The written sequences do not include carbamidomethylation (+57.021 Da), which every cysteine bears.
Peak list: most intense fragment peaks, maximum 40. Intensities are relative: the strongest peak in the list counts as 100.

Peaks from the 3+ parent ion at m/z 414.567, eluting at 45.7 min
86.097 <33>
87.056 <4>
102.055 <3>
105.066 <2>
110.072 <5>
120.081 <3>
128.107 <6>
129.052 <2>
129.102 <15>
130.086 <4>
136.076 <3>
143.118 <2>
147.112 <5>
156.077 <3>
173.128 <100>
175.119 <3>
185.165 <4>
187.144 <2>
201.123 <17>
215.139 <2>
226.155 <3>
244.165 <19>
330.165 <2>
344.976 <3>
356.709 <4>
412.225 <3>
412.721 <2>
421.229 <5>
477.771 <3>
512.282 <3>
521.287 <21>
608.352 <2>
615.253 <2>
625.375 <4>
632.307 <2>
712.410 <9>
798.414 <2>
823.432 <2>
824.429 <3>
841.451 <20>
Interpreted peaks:
  147.112 y1
  244.165 y2
  625.375 y5
  712.410 y6
  356.709 y6++
  841.451 y7
  421.229 y7++
  477.771 y8++
  521.287 y9++
  201.123 b2
  129.102 y1-H2O
  130.086 y1-NH3
  226.155 y2-H2O
  608.352 y5-NH3
  824.429 y7-NH3
  412.225 y7-H2O++
  512.282 y9-H2O++
  173.128 a2
  330.165 internal-SIE
  86.097 imm. L/I
  102.055 imm. E
Top hit: SISIESPRQPK
Confidence: very high
Modified residues: none | Calculated mass: 1240.6776 Da | Share of listed intensity explained: 84% | Bond coverage: 7 of 10 | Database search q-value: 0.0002 | Measured neutral mass: 1240.679 Da | Residues the ladder does not order: S1-I2, P7-Q9

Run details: In terms of species, the sample is from Arabidopsis thaliana. Experimental condition: material: flowers, immunoprecipitated. Proteins were cut into peptides with trypsin. Instrument for these spectra: Q Exactive.